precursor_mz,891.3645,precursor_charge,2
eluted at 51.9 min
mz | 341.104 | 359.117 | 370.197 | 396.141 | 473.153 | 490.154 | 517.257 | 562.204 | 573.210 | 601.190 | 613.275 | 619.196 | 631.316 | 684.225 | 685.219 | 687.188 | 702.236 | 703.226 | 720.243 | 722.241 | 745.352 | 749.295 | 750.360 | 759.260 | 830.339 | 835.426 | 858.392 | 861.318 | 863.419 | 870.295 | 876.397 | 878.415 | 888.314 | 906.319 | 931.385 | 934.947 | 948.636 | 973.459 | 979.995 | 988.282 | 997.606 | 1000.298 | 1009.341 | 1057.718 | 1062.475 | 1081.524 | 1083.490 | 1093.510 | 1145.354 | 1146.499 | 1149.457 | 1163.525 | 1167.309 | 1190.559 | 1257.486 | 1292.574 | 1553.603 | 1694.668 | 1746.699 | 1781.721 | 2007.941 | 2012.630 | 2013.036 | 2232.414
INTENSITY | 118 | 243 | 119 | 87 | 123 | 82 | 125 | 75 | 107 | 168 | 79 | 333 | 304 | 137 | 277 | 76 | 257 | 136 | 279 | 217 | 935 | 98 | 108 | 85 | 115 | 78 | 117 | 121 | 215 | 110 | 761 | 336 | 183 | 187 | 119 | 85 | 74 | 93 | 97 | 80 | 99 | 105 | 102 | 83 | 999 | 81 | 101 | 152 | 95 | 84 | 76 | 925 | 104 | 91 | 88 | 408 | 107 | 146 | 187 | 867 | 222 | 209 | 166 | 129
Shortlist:
- EDNMETWMNNFHTL: 99%
Modifications: none | Mass error: -2.3 ppm | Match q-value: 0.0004 | Protein match: Exportin-2 (CSE1L, P55060) | Residues: 232-245 | Taxon: Homo sapiens | Neutral mass: 1780.714 Da
Peak assignments: y8 at 1062.475, y6 at 745.352, y9 at 1163.525, precursor at 1781.721, y7 at 876.397, y10 at 1292.574, b5 at 619.196, y5 at 631.316, b6 at 720.243, b6-H2O at 702.236, b3 at 359.117, b7 at 906.319, b7-H2O at 888.314, b5-H2O at 601.190, b6-NH3 at 703.226, y3 at 370.197, b3-H2O at 341.104, y7-H2O at 858.392, y9-NH3 at 1146.499, b4 at 490.154

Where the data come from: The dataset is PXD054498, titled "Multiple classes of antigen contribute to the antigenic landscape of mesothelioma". Organism(s): Homo sapiens. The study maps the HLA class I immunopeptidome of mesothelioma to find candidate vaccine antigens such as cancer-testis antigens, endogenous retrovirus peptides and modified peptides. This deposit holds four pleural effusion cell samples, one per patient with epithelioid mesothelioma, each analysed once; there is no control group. Experimental condition: material: pleural effusion cells; clinical group: epithelioid malignant pleural mesothelioma; extract: HLA class I peptides (W6/32 immunoprecipitation). The peptides were not produced by a protease digestion step. Analysis was carried out on Bruker Daltonics timsTOF series.